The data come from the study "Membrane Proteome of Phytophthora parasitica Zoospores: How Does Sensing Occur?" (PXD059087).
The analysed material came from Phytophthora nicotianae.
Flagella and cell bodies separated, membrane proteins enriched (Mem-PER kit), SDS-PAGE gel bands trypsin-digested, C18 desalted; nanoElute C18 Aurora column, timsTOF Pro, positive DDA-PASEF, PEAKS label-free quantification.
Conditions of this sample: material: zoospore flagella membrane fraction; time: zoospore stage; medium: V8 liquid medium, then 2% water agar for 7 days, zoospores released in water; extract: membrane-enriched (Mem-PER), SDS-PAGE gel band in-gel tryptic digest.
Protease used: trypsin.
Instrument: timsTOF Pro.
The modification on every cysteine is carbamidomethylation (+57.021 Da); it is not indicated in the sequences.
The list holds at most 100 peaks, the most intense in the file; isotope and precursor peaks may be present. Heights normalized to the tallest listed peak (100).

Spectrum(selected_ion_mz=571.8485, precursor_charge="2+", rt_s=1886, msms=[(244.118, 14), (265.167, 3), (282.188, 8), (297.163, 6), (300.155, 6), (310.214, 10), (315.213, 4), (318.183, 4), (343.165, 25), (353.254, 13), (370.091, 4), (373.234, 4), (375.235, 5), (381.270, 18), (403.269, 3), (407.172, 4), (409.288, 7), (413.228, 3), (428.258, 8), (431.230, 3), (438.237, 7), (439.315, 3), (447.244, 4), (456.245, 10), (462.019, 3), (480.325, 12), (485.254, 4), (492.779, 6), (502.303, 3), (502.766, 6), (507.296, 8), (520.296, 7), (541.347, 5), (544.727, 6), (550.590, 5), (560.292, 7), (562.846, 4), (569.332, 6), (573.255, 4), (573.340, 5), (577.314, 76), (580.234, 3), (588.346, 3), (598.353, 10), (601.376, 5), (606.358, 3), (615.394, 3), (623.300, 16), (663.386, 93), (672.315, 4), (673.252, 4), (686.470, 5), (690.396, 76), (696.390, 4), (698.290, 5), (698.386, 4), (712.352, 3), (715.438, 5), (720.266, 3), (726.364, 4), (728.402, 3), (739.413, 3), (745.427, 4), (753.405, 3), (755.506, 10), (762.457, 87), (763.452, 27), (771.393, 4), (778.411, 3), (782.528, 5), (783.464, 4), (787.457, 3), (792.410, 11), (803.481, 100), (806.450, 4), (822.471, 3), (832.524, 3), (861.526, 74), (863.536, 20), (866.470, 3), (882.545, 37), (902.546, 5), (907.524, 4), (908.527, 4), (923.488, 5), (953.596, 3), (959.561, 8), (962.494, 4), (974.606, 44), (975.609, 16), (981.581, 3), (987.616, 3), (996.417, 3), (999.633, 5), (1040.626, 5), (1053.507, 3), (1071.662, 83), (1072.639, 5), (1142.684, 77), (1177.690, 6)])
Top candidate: APLVVGVFVNK (confidence 0.99)
PTMs: none; Molecular formula: C55H91N13O13; Mass error: -3.0 ppm; Matched intensity: 37%; Bond coverage: 8 of 10; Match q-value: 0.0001; Observed mass: 1141.682 Da; Order not shown by the fragments: F8-V9, N10-K11
Peak identities: 507.296 = y4 | 606.358 = y5 | 663.386 = y6 | 762.457 = y7 | 861.526 = y8 | 974.606 = y9 | 1071.662 = y10 | 282.188 = b3 | 480.325 = b5 | 882.545 = b9 | 745.427 = y7-NH3 | 562.846 = prec-H2O++ | 310.214 = int(PLV) | 975.609 = y9 isotope